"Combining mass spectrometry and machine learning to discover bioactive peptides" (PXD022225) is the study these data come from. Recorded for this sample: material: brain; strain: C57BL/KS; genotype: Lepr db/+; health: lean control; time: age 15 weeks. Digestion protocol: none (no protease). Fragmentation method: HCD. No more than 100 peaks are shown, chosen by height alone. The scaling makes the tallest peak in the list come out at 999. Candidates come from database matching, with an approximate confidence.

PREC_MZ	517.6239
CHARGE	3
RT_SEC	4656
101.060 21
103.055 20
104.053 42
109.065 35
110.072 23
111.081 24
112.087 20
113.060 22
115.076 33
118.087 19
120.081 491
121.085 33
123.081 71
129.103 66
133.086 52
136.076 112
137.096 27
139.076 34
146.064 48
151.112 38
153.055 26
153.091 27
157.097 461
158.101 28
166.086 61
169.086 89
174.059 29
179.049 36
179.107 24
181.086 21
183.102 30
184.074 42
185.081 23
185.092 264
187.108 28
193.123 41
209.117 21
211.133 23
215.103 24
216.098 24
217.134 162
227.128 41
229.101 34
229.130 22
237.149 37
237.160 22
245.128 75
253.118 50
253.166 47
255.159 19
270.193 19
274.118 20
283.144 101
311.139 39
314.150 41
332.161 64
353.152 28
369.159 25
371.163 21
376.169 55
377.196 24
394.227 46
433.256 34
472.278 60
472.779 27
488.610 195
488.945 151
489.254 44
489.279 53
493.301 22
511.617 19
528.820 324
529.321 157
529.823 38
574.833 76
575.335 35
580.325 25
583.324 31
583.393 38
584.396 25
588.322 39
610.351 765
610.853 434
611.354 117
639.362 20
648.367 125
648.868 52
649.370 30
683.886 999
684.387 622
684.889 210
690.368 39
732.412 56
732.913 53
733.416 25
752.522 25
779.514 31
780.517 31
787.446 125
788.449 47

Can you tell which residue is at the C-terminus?
A (alanine).

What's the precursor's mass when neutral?
Multiplying (m/z − 1.00728) by 3 gives a neutral mass of 1549.850 Da.

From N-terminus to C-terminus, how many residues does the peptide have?
Residues: 13.

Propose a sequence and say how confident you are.
1. SPFYLRPPSFLRA (0.99)

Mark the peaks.
787.45 is y(7), 394.23 is y(7)^2, 472.28 is y(8)^2, 528.82 is y(9)^2, 610.35 is y(10)^2, 683.89 is y(11)^2, 732.41 is y(12)^2, 488.61 is y(12)^3, 185.09 is b(2), 332.16 is b(3), 229.13 is y(2)-NH3, 314.15 is b(3)-H2O, 157.10 is a(2), 511.62 is p-H2O^3, 217.13 is int. PF-CO, 245.13 is int. PF, 270.19 is int. LR, 283.14 is int. FY-CO, 311.14 is int. FY, 433.26 is int. YLR, 580.33 is int. FYLR, 112.09 is R-NH3 immonium, 120.08 is F immonium, 136.08 is Y immonium, 121.09 is F immonium+i, 158.10 is a(2)+i, 472.78 is y(8)^2+i, 488.95 is y(12)^3+i, 489.28 is y(12)^3+2i, 529.32 is y(9)^2+i, 529.82 is y(9)^2+2i, 610.85 is y(10)^2+i, 611.35 is y(10)^2+2i, 684.39 is y(11)^2+i, 684.89 is y(11)^2+2i, 732.91 is y(12)^2+i, 733.42 is y(12)^2+2i, 788.45 is y(7)+i